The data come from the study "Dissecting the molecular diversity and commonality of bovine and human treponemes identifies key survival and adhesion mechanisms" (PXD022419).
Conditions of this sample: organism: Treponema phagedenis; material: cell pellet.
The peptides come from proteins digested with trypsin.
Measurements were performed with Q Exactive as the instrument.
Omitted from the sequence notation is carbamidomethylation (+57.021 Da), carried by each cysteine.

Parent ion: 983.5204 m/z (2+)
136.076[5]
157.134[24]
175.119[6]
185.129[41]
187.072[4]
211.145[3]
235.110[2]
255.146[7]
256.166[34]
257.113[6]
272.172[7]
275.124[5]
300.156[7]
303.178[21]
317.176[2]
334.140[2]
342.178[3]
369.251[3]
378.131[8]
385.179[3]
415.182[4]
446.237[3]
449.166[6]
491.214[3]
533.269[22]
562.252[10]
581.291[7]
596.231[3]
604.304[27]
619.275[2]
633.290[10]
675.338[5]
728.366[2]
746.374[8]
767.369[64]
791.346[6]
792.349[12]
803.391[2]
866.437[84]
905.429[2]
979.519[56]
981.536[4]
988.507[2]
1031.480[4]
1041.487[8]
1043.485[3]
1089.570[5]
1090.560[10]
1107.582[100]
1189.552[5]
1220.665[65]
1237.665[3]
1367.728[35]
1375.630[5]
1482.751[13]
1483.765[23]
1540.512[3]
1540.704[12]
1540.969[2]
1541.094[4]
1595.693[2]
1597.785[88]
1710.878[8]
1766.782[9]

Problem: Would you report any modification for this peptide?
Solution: Nope.

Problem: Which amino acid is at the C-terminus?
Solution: Arginine, R.

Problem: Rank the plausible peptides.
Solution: ALAIDDFLQIVYASSSPR
Estimated confidence: 0.99

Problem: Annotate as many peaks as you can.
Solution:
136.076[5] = immonium Y
157.134[24] = a2
175.119[6] = y1
185.129[41] = b2
187.072[4] = none
211.145[3] = none
235.110[2] = int YA
255.146[7] = y2-NH3
256.166[34] = b3
257.113[6] = none
272.172[7] = y2
275.124[5] = none
300.156[7] = int AID
303.178[21] = none
317.176[2] = none
334.140[2] = none
342.178[3] = y3-NH3
369.251[3] = b4
378.131[8] = int DDF
385.179[3] = none
415.182[4] = int AIDD
446.237[3] = y4
449.166[6] = none
491.214[3] = int IDDF
533.269[22] = y5
562.252[10] = none
581.291[7] = b6-H2O
596.231[3] = none
604.304[27] = y6
619.275[2] = none
633.290[10] = none
675.338[5] = none
728.366[2] = b7-H2O
746.374[8] = b7
767.369[64] = y7
791.346[6] = none
792.349[12] = none
803.391[2] = none
866.437[84] = y8
905.429[2] = none
979.519[56] = y9
981.536[4] = none
988.507[2] = none
1031.480[4] = none
1041.487[8] = none
1043.485[3] = none
1089.570[5] = y10-H2O
1090.560[10] = y10-NH3
1107.582[100] = y10
1189.552[5] = none
1220.665[65] = y11
1237.665[3] = none
1367.728[35] = y12
1375.630[5] = none
1482.751[13] = y13
1483.765[23] = y13 13C
1540.512[3] = none
1540.704[12] = none
1540.969[2] = none
1541.094[4] = none
1595.693[2] = none
1597.785[88] = y14
1710.878[8] = y15
1766.782[9] = none

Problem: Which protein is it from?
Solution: Thioredoxin family protein (FUT82_13840, A0A0B7GT42, Treponema phagedenis), residues 168 to 185.

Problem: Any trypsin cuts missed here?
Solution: It has none.

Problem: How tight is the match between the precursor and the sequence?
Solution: Since the calculated m/z is 983.5176, the error works out to +2.8 ppm.

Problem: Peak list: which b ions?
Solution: b2, b3, b4 and b7.